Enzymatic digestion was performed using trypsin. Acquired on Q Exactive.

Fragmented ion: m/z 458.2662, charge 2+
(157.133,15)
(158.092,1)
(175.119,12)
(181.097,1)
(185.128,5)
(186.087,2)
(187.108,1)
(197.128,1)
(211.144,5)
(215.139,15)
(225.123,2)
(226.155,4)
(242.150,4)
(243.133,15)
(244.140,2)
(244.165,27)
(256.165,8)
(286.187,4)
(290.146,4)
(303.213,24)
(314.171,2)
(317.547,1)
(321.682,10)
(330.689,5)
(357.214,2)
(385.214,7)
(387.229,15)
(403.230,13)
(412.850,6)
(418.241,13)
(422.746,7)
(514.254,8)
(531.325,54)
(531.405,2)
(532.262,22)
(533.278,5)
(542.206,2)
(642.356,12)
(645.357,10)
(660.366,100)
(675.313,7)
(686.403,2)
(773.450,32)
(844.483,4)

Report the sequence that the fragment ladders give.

Since the precursor at m/z 458.2662 has charge 2+, its neutral mass is 914.518 Da.

The y-ion series, read from the C-terminus, with a start of 19.018 (water plus a proton):
y2 303.213: +284.195 = a gap that may be K + R (this step gives no order)
y3 418.241: +115.028 = D
y4 531.325: +113.084 = L/I
y5 660.366: +129.041 = E
y6 773.450: +113.084 = L/I
y7 844.483: +71.033 = A
Mass difference, last y ion to MH+: 71.04 = A

Sequence with mass gaps: AALELD{284.195}. Each L may be isoleucine.

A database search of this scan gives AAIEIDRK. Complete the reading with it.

RK weighs 284.196, for the gap of 284.195.
Its calculated mass is 914.519 Da, and the precursor gives 914.518.

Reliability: near certain
Labelled peaks: 157.13 (int. AI-28) | 185.13 (int. AI) | 215.14 (int. IE-28) | 225.12 (int. IE-18) | 243.13 (int. IE) | 256.17 (b3) | 286.19 (y2-17) | 303.21 (y2) | 314.17 (int. AIE) | 321.68 (y5-18(2+)) | 330.69 (y5(2+)) | 387.23 (y6(2+)) | 418.24 (y3) | 422.75 (y7(2+)) | 531.33 (y4) | 642.36 (y5-18) | 660.37 (y5) | 773.45 (y6) | 844.48 (y7)